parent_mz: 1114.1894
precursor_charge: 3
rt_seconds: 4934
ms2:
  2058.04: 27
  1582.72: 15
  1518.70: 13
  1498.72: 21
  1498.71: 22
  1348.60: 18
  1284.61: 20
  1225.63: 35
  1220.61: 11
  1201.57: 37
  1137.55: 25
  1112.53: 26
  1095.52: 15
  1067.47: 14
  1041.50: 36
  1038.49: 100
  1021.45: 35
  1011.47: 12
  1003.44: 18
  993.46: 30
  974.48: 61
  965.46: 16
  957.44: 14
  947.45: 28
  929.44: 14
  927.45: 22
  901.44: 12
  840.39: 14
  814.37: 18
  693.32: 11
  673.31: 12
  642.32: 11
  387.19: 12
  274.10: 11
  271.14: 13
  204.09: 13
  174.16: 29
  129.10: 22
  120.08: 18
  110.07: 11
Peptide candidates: {"LVHYEGDLNALSADIFSFM[Oxidation]YPTFEIM[Oxidation]ER": "very likely, 90%"}
Modified residues: oxidation on M19 and oxidation on M26
Calculated monoisotopic mass: 3339.5468 Da
Mass error: -0.1 ppm
Share of listed intensity explained: 55%
Cleavages seen: 13 of 27
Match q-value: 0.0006
Precursor neutral mass: 3339.546 Da
Order not fixed by the main ion series: L1-E5, G6-D7, S12-D14, I15-F16, S17-F18, P21-T22, E24-R28
Interpreted peaks:
* 1038.49 = y(8)
* 1201.57 = y(9)
* 1041.50 = b(9)
* 1225.63 = b(11)
* 1021.45 = y(8)-NH3
* 1112.53 = b(10)
* 1137.55 = y(9)-CH4SO
* 927.45 = b(8)
* 1498.72 = b(14)
* 1348.60 = y(10)
* 120.08 = F immonium
* 814.37 = b(7)
* 1095.52 = b(10)-NH3
* 1582.72 = y(12)
* 840.39 = y(6)
* 387.19 = internal LSAD
* 693.32 = y(5)
* 642.32 = b(5)
* 110.07 = H immonium
* 274.10 = internal SAD

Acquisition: Peptides were produced with trypsin as the protease.